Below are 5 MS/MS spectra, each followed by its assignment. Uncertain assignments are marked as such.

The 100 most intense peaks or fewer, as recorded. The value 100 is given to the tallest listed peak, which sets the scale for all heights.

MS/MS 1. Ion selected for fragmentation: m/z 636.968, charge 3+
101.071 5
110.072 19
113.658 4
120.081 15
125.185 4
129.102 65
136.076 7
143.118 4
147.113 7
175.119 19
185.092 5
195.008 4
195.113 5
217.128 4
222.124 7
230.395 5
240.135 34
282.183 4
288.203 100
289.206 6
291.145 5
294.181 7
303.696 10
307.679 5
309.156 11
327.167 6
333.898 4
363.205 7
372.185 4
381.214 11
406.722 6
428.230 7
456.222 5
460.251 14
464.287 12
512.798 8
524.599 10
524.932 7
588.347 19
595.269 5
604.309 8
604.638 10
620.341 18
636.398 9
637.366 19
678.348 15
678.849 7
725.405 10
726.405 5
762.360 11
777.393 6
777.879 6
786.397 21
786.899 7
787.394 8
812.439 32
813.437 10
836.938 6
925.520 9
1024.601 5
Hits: unassigned
Precursor neutral mass: 1907.882 Da

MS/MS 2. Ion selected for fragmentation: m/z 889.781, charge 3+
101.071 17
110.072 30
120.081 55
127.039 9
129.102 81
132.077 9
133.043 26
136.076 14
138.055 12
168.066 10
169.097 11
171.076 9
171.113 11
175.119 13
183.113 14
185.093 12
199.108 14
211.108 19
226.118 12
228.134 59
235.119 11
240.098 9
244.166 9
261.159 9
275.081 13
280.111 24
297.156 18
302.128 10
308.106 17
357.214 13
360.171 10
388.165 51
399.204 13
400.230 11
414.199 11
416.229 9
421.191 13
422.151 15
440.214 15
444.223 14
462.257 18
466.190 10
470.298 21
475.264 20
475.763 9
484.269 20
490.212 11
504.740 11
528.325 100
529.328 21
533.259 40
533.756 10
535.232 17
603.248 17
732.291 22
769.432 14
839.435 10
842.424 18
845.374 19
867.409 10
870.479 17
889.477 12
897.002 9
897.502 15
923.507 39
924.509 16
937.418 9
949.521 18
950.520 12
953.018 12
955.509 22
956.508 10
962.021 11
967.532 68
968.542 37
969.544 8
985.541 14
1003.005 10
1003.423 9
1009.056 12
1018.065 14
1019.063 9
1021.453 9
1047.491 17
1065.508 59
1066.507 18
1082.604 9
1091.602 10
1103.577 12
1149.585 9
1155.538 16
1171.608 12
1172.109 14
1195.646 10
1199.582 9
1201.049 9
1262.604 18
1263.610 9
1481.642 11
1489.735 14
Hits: {"LNC(+57.02)FLEQDLKLDIPTGTT(+79.97)PQRK": "strong, 85%", "LNC(+57.02)FLEQDLKLDIPTGT(+79.97)TPQRK": "very weak, 10%"}
Modifications: carbamidomethylation on C3 and phosphorylation on T18
Calculated mass: 2666.3139 Da
Organism: Homo sapiens
Precursor neutral mass: 2666.321 Da
Assignments for the leading candidate: 528.33 [y4], 867.41 [y7], 1065.51 [y9], 533.26 [y9 2+], 228.13 [b2], 388.17 [b3], 535.23 [b4], 1489.74 [b12], 129.10 [y1-H2O], 769.43 [y7-H3PO4], 870.48 [y8-H3PO4], 967.53 [y9-H3PO4], 1047.49 [y9-H2O], 484.27 [y9-H3PO4 2+], 1195.65 [y11-H3PO4], 897.00 [y16-H3PO4 2+], 1018.07 [y18-H3PO4 2+], 1091.60 [y19-H3PO4 2+], 1171.61 [y20-H3PO4 2+], 211.11 [b2-NH3], 1003.42 [b8-NH3], 360.17 [a3], 357.21 [internal-DLK], 421.19 [internal-C(+57.02)FL], 422.15 [internal-NC(+57.02)F], 470.30 [internal-DLKL], 101.07 [immonium Q], 120.08 [immonium F], 133.04 [immonium C(cam)], 529.33 [y4 iso1], 533.76 [y9 2+ iso1], 897.50 [y16-H3PO4 2+ iso1], 968.54 [y9-H3PO4 iso1], 969.54 [y9-H3PO4 iso2], 1066.51 [y9 iso1], 1172.11 [y20-H3PO4 2+ iso1]

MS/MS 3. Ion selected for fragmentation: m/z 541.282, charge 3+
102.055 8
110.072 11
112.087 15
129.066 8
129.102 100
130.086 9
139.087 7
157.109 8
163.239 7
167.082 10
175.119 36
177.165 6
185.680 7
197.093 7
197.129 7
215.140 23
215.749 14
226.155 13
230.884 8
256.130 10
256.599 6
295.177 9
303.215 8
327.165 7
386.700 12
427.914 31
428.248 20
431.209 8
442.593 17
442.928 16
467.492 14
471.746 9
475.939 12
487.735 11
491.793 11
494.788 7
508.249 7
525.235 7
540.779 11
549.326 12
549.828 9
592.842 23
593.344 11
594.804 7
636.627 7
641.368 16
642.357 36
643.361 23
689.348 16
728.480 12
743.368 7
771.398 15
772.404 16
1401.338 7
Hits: unidentified
Precursor neutral mass: 1620.824 Da

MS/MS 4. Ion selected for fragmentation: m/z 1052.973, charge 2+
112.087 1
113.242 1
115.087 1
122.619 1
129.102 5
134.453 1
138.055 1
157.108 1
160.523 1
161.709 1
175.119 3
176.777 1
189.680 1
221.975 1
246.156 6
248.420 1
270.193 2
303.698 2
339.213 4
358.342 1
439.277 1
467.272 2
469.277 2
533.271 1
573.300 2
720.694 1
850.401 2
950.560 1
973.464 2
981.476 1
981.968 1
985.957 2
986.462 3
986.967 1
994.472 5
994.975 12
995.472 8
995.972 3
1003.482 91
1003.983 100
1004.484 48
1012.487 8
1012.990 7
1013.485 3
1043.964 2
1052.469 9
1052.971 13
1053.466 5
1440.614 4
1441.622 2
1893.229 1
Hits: unidentified
Precursor neutral mass: 2103.931 Da

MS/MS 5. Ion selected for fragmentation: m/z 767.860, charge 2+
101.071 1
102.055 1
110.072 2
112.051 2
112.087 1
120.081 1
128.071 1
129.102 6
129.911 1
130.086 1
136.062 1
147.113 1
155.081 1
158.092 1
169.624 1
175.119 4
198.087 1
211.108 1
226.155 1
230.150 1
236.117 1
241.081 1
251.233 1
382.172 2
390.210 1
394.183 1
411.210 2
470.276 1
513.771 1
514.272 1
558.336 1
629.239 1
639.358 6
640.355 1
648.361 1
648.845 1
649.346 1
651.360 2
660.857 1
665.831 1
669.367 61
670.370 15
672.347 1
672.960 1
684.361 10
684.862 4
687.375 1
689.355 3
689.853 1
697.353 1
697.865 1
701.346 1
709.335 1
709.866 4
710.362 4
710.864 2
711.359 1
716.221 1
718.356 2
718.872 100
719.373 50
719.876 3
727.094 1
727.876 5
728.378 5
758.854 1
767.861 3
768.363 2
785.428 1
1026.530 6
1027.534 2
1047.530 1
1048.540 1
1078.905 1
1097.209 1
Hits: unassigned
Precursor neutral mass: 1533.705 Da

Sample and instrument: Taxonomy: Homo sapiens. The data come from Q Exactive HF.